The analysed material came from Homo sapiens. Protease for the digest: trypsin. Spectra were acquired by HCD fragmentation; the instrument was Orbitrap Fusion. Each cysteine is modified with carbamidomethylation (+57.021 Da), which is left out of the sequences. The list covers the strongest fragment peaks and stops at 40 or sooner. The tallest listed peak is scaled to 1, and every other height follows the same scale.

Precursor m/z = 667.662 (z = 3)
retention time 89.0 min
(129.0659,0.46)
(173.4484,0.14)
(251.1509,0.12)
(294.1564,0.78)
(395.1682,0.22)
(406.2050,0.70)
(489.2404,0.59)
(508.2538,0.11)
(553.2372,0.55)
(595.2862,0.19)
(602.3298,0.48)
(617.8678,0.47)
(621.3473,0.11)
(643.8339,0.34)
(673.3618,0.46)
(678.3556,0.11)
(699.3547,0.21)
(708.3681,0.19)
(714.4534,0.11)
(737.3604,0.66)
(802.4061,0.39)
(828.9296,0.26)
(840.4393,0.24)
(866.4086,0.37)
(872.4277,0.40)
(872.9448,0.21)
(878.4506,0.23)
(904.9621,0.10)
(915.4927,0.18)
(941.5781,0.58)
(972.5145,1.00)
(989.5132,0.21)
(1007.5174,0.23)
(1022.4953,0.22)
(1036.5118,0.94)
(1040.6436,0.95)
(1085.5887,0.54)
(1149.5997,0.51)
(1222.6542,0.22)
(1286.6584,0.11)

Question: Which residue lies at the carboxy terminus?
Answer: It is arginine (R).

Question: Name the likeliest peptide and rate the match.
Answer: GAESLEQHLGLEALM[Oxidation]SSGR
How sure: very strong, 99%
Other possibilities: n/a

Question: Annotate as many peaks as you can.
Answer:
129.0659: b2
395.1682: EQH internal
406.2050: y4
489.2404: y5-CH4SO
508.2538: LEQH internal
553.2372: y5
602.3298: y6-CH4SO
643.8339: y12²⁺
673.3618: y7-CH4SO
699.3547: y13-NH3²⁺
737.3604: y7
802.4061: y8-CH4SO
828.9296: y15²⁺
840.4393: y16-CH4SO²⁺
866.4086: y8
872.4277: y16²⁺
915.4927: y9-CH4SO
972.5145: y10-CH4SO
1022.4953: b10
1036.5118: y10
1149.5997: y11
1222.6542: y12-CH4SO
1286.6584: y12

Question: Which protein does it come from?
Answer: Sestrin-2 (SESN2, P58004), residues 57 to 75.

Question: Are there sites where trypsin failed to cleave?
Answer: Missed cleavages: none.

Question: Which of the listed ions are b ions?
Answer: b2 and b10.